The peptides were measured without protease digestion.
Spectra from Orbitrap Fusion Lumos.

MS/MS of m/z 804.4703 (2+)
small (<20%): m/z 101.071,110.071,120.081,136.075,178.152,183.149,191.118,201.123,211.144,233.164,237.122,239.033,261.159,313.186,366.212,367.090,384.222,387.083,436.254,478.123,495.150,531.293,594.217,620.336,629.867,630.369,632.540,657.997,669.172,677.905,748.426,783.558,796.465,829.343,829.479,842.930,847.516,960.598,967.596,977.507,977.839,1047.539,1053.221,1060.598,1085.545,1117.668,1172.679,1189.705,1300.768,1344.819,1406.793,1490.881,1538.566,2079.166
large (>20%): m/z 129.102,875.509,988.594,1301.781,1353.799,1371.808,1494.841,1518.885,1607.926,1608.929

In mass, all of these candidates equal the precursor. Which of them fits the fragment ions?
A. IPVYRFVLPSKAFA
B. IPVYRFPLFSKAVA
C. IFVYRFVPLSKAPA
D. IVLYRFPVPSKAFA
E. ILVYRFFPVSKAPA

Answer: A

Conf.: high, 99%
Fragment annotation: imm(F) 120.081; imm(Y) 136.075; a2 183.149; b2 211.144; y2 237.122; PSK internal 313.186; PSKA internal 384.222; y4 436.254; PSKAF internal 531.293; y6 620.336; a7 847.516; b7 875.509; a8 960.598; b8 988.594; b10 1172.679; b11 1300.768; b12-H2O 1353.799; b12 1371.808; a13 1490.881; y13 1494.841; b13 1518.885; precursor 1607.926; precursor iso1 1608.929